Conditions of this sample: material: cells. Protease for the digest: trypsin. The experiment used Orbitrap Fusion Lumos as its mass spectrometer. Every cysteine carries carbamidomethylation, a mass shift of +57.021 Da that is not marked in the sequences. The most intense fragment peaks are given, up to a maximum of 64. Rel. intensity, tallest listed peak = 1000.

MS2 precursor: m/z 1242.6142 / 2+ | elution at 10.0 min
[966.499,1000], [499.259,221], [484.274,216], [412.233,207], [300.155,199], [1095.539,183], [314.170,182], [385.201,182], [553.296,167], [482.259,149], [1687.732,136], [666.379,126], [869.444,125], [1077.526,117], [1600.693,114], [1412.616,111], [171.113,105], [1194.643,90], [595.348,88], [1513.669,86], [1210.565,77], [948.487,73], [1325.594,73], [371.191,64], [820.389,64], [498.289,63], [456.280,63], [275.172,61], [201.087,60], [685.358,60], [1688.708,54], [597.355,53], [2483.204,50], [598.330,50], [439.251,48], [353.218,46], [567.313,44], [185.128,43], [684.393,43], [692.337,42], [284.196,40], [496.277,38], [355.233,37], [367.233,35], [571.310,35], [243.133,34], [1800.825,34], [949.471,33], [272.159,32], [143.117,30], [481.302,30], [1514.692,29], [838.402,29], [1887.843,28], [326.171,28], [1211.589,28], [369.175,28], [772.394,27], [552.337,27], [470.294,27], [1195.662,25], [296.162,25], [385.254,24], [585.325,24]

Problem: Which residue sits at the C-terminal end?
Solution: Residue: lysine (K).

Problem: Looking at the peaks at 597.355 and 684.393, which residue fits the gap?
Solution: The spacing of 87.038 matches serine (S), whose residue mass is 87.032.

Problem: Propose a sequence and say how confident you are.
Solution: VAELALSLSSTSDDEPPSSVSHGAK 0.98

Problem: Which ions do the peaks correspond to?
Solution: a2 143.117, b2 171.113, int(LA) 185.128, int(AE) 201.087, int(EL) 243.133, a3 272.159, y3 275.172, int(AEL-H2O) 296.162, b3 300.155, int(AEL) 314.170, int(PPSS) 369.175, int(PSSV) 371.191, y4 412.233, a5 456.280, b5 484.274, y5 499.259, b6 597.355, y6 598.330, b7-H2O 666.379, b7 684.393, y7 685.358, y8 772.394, y9 869.444, y10-H2O 948.487, y10-NH3 949.471, y10 966.499, y11-H2O 1077.526, y11 1095.539, y12 1210.565, y13 1325.594, y14 1412.616, y15 1513.669, y16 1600.693, y17 1687.732, y18 1800.825, y19 1887.843

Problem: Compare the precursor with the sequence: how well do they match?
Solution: theoretical_mz=1242.6086; error=+4.5 ppm.

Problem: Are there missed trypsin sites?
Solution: It has none.

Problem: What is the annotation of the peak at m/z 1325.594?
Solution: m/z 1325.594, ion y13, the last 13 residues (DDEPPSSVSHGAK), charge 1+.